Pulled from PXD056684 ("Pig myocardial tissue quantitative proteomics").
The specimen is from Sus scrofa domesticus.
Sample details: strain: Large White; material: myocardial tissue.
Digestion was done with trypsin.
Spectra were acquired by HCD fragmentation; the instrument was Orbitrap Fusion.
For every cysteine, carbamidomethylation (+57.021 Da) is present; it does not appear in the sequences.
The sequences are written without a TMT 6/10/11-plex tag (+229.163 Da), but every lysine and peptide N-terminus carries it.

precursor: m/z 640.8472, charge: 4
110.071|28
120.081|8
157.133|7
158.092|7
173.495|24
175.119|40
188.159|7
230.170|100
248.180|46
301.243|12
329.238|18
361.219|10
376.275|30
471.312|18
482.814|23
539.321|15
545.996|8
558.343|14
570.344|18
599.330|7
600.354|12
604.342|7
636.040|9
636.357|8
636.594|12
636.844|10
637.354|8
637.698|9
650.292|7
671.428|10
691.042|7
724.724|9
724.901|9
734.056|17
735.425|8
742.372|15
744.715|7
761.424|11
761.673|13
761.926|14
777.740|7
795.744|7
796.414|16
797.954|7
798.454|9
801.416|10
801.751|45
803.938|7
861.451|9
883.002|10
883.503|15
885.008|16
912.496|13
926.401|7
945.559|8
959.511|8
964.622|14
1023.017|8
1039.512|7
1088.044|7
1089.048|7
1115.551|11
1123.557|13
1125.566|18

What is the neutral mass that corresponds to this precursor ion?
It is 2559.360 Da, since (m/z − 1.00728) × 4 gives that value.

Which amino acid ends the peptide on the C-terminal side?
Arginine (R).

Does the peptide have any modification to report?
No.

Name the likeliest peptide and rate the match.
VFEKDEAKFECEVSR
Probability correct: 0.99
Close rivals: none

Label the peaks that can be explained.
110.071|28 unknown
120.081|8 Imm-F
157.133|7 unknown
158.092|7 y1-NH3
173.495|24 unknown
175.119|40 y1
188.159|7 unknown
230.170|100 cleaved tag
248.180|46 unknown
301.243|12 a1
329.238|18 b1
361.219|10 y3
376.275|30 unknown
471.312|18 unknown
482.814|23 unknown
539.321|15 b5^2
545.996|8 unknown
558.343|14 int EAK
570.344|18 unknown
599.330|7 unknown
600.354|12 unknown
604.342|7 unknown
636.040|9 unknown
636.357|8 unknown
636.594|12 p-NH3^4
636.844|10 p-NH3^4 M+1
637.354|8 unknown
637.698|9 b10^3
650.292|7 y5
671.428|10 unknown
691.042|7 b11^3
724.724|9 unknown
724.901|9 unknown
734.056|17 b12^3
735.425|8 unknown
742.372|15 y10^2
744.715|7 y14^3
761.424|11 unknown
761.673|13 unknown
761.926|14 unknown
777.740|7 unknown
795.744|7 unknown
796.414|16 unknown
797.954|7 unknown
798.454|9 unknown
801.416|10 unknown
801.751|45 unknown
803.938|7 unknown
861.451|9 unknown
883.002|10 b9-NH3^2
883.503|15 b9-NH3^2 M+1
885.008|16 unknown
912.496|13 unknown
926.401|7 y7
945.559|8 unknown
959.511|8 unknown
964.622|14 unknown
1023.017|8 unknown
1039.512|7 unknown
1088.044|7 unknown
1089.048|7 unknown
1115.551|11 unknown
1123.557|13 unknown
1125.566|18 unknown

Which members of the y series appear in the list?
y1, y3, y5, y7, y10 and y14.